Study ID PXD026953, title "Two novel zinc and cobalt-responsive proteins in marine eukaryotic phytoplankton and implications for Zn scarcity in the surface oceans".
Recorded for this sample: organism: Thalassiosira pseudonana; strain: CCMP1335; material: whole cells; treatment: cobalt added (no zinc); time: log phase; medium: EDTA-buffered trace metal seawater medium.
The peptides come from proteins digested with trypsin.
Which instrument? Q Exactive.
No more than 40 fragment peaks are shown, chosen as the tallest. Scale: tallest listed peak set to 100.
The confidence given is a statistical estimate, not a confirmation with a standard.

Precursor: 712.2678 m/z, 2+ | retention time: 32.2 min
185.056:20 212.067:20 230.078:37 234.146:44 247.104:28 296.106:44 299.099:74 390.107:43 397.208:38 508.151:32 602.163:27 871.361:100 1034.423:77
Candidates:
1) DNC[Carbamidomethyl]YC[Carbamidomethyl]ENAYSK (prob. 99%)
Chemical formula: C57H82N16O23S2; Calculated mass: 1422.5180 Da; Precursor mass error: +2.1 ppm; Intensity explained: 61%; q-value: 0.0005; Protein match: Uncharacterized protein (THAPSDRAFT_22734, B8C2W5); Position in protein: 214-224; Neutral mass: 1422.521 Da; Order not shown by the fragments: D1-N2, C5-A8, S10-K11
Explained peaks:
185.056 20 n/a
212.067 20 b2-H2O
230.078 37 b2
234.146 44 y2
247.104 28 n/a
296.106 44 n/a
299.099 74 n/a
390.107 43 b3
397.208 38 y3
508.151 32 n/a
602.163 27 n/a
871.361 100 y7
1034.423 77 y8